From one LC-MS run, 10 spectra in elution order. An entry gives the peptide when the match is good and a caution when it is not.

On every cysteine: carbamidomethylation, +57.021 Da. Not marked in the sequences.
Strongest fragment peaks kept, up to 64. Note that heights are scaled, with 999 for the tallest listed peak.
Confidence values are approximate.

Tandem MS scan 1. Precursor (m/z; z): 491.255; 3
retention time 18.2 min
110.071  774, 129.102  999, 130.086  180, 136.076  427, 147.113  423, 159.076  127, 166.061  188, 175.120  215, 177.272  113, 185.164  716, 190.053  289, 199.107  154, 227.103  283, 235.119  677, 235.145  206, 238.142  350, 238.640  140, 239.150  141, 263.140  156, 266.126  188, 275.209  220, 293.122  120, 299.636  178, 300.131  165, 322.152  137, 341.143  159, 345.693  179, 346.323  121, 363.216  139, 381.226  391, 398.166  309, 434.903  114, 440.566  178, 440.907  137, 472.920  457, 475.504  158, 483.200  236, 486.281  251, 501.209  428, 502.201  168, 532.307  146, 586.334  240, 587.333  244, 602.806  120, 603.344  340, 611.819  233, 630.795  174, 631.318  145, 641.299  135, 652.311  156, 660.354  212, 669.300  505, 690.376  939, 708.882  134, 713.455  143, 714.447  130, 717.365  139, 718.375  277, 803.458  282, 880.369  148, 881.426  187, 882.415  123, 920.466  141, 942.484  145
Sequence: no peptide assigned
Precursor neutral mass: 1470.743 Da

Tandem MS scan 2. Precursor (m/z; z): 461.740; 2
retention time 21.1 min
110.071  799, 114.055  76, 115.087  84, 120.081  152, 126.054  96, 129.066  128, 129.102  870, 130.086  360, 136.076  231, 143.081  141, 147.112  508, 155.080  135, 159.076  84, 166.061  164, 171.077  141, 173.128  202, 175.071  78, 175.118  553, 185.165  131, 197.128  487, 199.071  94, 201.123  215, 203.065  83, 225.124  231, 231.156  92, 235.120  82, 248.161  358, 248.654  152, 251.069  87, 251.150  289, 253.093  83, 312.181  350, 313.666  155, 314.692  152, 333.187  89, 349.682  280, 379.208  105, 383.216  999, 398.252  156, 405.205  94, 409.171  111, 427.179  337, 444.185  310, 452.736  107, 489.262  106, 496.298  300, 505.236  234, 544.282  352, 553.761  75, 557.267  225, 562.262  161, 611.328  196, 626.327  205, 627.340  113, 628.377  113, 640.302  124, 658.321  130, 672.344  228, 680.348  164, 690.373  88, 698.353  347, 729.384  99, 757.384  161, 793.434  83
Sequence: unassigned
Precursor neutral mass: 921.465 Da

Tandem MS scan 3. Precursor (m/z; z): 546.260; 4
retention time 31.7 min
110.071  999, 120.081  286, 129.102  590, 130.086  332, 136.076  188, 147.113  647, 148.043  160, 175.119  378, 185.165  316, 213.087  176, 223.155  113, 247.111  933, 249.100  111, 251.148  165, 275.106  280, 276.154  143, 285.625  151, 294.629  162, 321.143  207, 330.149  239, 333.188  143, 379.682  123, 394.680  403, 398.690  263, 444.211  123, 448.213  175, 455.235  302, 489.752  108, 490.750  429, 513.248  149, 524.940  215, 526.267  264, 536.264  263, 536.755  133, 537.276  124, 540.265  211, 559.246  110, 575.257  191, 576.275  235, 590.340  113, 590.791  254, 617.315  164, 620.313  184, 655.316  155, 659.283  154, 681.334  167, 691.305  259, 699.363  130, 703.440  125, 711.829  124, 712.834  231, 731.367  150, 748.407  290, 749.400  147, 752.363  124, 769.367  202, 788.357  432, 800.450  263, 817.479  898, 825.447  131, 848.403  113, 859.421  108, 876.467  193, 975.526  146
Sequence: HLATGH[Oxidation]YLAAEVDPDQDASR, probability 50% or something unlisted, probability 50%
Precursor neutral mass: 2181.011 Da
Peak assignments: 110.071 [H immonium], 788.357 [y7], 490.750 [b9++], 394.680 [y7++], 175.119 [y1], 455.235 [b8++], 526.267 [b10++], 398.690 [b7++], 536.264 [b15+++], 691.305 [y6], 590.791 [b11++], 576.275 [y5], 136.076 [Y immonium], 448.213 [y4], 251.148 [b2], 333.188 [y3], 223.155 [a2], 559.246 [y5-NH3]

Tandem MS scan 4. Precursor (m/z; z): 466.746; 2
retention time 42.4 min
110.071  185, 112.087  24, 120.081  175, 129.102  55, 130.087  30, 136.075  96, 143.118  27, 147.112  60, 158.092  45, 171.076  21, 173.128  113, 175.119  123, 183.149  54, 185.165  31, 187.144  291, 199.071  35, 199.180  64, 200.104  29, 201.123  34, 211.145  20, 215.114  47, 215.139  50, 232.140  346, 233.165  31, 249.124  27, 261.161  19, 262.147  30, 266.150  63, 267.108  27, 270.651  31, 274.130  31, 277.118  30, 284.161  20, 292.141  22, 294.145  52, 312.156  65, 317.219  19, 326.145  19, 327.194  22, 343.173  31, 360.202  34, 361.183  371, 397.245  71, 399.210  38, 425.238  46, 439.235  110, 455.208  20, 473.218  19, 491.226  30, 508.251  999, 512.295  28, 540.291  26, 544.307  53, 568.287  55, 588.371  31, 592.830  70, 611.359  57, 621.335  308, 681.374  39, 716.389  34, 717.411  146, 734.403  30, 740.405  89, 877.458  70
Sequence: ES[Dehydrated]LLFEGR, probability 50% or E[Dehydrated]SLLFEGR, probability 35%
Localization is not certain.
Protein's organism: Mus musculus | Precursor neutral mass: 931.477 Da
Peak assignments (top candidate): 508.251 [y4], 361.183 [y3], 232.140 [y2], 621.335 [y5], 120.081 [F immonium], 175.119 [y1], 397.245 [a4], 312.156 [b3], 294.145 [b3-H2O], 215.114 [y2-NH3], 425.238 [b4], 158.092 [y1-NH3], 199.071 [b2], 343.173 [y3-H2O], 233.165 [internal LF-CO], 277.118 [internal FE], 491.226 [y4-NH3], 249.124 [internal FE-CO], 112.087 [R-NH3 immonium], 171.076 [a2], 284.161 [a3], 261.161 [internal LF]

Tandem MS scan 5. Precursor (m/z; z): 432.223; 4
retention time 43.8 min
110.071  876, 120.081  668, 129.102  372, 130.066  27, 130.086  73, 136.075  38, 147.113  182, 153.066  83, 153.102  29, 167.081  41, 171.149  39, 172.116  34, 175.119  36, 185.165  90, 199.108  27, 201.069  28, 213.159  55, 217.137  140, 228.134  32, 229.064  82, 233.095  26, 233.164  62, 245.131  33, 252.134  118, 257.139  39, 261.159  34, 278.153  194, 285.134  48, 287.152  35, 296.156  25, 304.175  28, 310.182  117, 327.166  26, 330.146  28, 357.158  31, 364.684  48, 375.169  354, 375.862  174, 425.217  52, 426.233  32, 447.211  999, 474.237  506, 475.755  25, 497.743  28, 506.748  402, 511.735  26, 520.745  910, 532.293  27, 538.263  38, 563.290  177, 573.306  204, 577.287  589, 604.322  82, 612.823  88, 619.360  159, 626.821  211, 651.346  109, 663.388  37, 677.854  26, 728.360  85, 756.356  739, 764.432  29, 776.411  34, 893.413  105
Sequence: FREWHHFLVVN[Ammonia-loss]MK, probability 75% or something unlisted, probability 25%
Precursor neutral mass: 1724.863 Da
Peak assignments: 447.211 [b6++], 520.745 [b7++], 110.071 [H immonium], 756.356 [b5], 120.081 [F immonium], 577.287 [b8++], 474.237 [y4], 129.102 [y1-H2O], 375.169 [y3], 626.821 [b9++], 573.306 [y5], 278.153 [y2], 147.113 [y1], 893.413 [b6], 185.165 [internal LV-CO], 728.360 [a5], 229.064 [internal N[Ammonia-loss]M], 130.086 [y1-NH3], 233.164 [internal FL-CO], 213.159 [internal LV], 285.134 [internal HF], 257.139 [internal HF-CO], 261.159 [internal FL], 357.158 [y3-H2O], 304.175 [b2], 201.069 [internal N[Ammonia-loss]M-CO], 511.735 [b7-H2O++]

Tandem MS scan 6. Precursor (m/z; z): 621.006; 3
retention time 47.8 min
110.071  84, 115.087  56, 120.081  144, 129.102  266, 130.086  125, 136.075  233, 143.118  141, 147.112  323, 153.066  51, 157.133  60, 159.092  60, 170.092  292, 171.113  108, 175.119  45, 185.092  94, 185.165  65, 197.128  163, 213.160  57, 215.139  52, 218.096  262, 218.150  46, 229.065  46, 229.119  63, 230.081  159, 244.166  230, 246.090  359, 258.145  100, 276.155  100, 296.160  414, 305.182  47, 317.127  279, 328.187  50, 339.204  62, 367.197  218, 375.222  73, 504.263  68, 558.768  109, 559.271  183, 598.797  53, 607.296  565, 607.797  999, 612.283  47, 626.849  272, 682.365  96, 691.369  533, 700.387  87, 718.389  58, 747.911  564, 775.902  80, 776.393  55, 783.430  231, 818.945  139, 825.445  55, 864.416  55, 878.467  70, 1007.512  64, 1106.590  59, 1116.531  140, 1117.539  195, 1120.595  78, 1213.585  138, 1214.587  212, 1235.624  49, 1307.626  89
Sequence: [Glu->pyro-Glu]-EIAALEGERPLPVEVEK, probability 75% or something unlisted, probability 25%
Precursor neutral mass: 1859.996 Da
Peak assignments: 747.911 [y13++], 691.369 [y12++], 296.160 [b3], 147.112 [y1], 626.849 [y11++], 129.102 [y1-H2O], 783.430 [y14++], 367.197 [b4], 197.128 [a2], 818.945 [y15++], 130.086 [y1-NH3], 258.145 [y2-H2O], 276.155 [y2], 700.387 [y6], 375.222 [y3], 504.263 [y4], 339.204 [a4], 328.187 [internal VEV]

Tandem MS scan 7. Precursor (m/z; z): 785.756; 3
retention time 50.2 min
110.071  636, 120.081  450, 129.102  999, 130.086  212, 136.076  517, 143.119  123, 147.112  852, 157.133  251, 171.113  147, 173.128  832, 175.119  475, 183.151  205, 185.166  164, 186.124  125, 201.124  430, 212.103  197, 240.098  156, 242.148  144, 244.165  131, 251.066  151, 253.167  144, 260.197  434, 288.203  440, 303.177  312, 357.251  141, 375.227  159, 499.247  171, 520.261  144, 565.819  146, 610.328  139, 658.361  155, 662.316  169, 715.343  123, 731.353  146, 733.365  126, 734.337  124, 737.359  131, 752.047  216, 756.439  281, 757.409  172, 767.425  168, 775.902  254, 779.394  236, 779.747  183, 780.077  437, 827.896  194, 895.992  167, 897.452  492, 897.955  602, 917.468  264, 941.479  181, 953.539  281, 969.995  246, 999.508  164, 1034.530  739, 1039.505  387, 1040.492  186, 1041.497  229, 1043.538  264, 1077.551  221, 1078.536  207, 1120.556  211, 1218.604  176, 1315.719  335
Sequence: SLTM[Oxidation]DPHKLPSSSEQVILDLK with an M+1 precursor, probability 45% or something unlisted, probability 55%
Precursor neutral mass: 2354.246 Da (M+1 peak)
Peak assignments: 129.102 [y1-H2O], 147.112 [y1], 173.128 [a2], 110.071 [H immonium], 780.077 [prec-NH3+++ M+1], 260.197 [y2], 201.124 [b2], 1039.505 [b9], 1315.719 [y12], 1077.551 [y19++], 130.086 [y1-NH3], 827.896 [b15++], 779.747 [prec-NH3+++], 895.992 [y16++], 375.227 [y3], 658.361 [y12++], 520.261 [b9++]

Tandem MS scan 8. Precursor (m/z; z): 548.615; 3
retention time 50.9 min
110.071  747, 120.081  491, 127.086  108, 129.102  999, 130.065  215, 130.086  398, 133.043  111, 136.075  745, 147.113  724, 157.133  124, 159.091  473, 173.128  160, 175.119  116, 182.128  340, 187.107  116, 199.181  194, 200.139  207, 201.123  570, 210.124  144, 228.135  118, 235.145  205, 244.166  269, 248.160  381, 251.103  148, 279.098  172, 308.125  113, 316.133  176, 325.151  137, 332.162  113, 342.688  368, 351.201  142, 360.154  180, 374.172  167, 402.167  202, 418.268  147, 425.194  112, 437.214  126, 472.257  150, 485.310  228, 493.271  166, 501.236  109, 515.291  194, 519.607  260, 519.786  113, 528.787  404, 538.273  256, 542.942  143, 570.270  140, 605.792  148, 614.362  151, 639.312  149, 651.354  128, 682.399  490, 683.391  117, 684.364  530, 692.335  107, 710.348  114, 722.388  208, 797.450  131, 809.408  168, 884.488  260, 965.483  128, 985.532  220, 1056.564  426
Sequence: N[Ammonia-loss]LDYVATSIHEAVTK, probability 40% or something unlisted, probability 60%
Precursor neutral mass: 1642.823 Da
Peak assignments: 129.102 [y1-H2O], 110.071 [H immonium], 136.075 [Y immonium], 147.113 [y1], 201.123 [y4-NH3++], 684.364 [y6], 1056.564 [y10], 528.787 [y10++], 130.086 [y1-NH3], 248.160 [y2], 342.688 [y6++], 884.488 [y8], 985.532 [y9], 279.098 [internal DY], 493.271 [y9++], 251.103 [internal DY-CO], 418.268 [y4], 542.942 [prec-NH3+++], 797.450 [y7], 437.214 [internal HEAV], 519.786 [y10-H2O++], 308.125 [b3-H2O]

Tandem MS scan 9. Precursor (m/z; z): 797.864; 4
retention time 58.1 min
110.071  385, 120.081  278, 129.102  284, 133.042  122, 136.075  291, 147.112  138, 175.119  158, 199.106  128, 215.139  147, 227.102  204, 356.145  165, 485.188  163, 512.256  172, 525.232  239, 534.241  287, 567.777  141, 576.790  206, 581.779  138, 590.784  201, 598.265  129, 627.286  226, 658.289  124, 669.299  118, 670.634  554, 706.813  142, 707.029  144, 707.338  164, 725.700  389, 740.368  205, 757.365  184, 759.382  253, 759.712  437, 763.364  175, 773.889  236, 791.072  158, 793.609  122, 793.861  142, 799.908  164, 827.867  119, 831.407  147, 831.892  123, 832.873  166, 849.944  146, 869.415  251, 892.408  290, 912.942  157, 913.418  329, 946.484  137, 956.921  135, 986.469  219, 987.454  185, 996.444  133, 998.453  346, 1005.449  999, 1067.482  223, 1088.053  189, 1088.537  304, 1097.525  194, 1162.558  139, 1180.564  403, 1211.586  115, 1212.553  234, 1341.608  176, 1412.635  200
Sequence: YQHTGAVLDCAFYDPTHAWSGGLDHQLK with an M+1 precursor, probability 40% or something unlisted, probability 60%
Precursor neutral mass: 3187.427 Da (M+1 peak)
Peak assignments: 110.071 [H immonium], 136.075 [Y immonium], 129.102 [y1-H2O], 120.081 [F immonium], 773.889 [y14++], 986.469 [y17++], 757.365 [b7], 912.942 [y16++], 831.407 [y15++], 147.112 [y1], 658.289 [b6], 133.042 [C(cam) immonium]

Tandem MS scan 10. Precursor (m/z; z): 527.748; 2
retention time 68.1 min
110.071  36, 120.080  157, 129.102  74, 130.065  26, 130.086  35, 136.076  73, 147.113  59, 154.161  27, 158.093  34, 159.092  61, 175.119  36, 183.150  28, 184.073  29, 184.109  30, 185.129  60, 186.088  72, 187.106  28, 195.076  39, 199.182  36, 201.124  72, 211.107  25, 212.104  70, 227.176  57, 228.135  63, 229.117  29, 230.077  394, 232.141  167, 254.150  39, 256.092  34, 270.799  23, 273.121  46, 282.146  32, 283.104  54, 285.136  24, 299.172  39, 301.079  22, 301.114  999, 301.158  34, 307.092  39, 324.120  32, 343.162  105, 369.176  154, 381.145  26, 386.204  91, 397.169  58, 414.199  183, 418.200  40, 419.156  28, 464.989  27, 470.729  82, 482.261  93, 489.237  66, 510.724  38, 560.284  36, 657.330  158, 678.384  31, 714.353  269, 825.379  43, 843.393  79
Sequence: NPEGPAAADGR, probability 99%
Explained intensity: 25% | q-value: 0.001 | Precursor neutral mass: 1053.481 Da
Peak assignments: 714.353 [y8], 232.141 [y2], 657.330 [y7], 470.729 [y10++], 843.393 [y9], 212.104 [b2], 489.237 [y5], 825.379 [y9-H2O], 418.200 [y4], 195.076 [b2-NH3], 560.284 [y6], 175.119 [y1], 158.093 [y1-NH3], 324.120 [b3-NH3], 184.109 [a2], 381.145 [b4-NH3]

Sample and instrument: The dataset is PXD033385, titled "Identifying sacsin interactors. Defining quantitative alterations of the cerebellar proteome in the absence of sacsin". Species listed for the study: Homo sapiens and Mus musculus. Sample details: strain: C57BL/6; material: cerebellum; genotype: Sacs knockout; extract: whole tissue lysate (8 M urea); method: Orbitrap Exploris 480. Protein cleavage by trypsin. Peptides were fragmented with HCD.